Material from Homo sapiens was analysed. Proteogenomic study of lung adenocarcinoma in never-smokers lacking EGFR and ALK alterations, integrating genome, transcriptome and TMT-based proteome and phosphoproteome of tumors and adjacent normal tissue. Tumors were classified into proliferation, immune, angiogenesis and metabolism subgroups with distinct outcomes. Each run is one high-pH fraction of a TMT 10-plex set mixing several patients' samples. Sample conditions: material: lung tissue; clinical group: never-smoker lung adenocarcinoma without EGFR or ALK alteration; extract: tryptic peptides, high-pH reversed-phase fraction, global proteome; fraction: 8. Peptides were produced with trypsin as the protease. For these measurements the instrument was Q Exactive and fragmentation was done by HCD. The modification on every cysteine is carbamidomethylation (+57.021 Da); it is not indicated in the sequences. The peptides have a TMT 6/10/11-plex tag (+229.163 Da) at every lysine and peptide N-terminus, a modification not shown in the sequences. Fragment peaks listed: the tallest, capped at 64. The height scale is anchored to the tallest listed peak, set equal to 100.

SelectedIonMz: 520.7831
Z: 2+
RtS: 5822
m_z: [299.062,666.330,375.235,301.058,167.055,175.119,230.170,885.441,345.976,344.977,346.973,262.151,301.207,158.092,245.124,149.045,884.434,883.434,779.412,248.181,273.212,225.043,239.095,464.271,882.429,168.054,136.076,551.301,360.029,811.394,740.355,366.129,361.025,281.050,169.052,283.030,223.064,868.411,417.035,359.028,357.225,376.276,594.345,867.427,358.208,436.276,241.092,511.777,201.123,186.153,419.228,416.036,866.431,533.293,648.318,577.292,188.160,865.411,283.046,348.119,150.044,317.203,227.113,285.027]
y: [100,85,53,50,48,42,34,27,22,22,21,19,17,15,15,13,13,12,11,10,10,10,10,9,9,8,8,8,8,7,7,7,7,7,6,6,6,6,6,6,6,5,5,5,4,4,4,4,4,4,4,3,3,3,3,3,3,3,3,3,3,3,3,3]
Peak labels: 136.08 immonium Y; 158.09 y_1-NH3; 175.12 y_1; 230.17 intact tag; 245.12 y_2-NH3; 262.15 y_2; 273.21 a_1; 301.21 b_1; 348.12 internal-YSD-H2O; 357.23 y_3-H2O; 358.21 y_3-NH3; 366.13 internal-YSD; 375.24 y_3; 436.28 a_2; 464.27 b_2; 511.78 precursor-H2O^2+; 533.29 b_3-H2O; 551.30 b_3; 577.29 y_5; 648.32 b_4-H2O; 666.33 b_4; 740.36 y_6; 779.41 b_5
Putative peptide: AYSDLSR
Probability: 0.99
Modified residues: only the fixed ones | Molecular formula: C42[13C]4H74N11[15N]O15 | Calculated monoisotopic mass: 1039.5501 Da | Error: +1.5 ppm | Intensity explained: 43% | Cleavages seen: 6 of 6 | From protein: Serum amyloid P-component (APCS, P02743) | Position in protein: 58-64 | Species: Homo sapiens | Observed mass: 1039.552 Da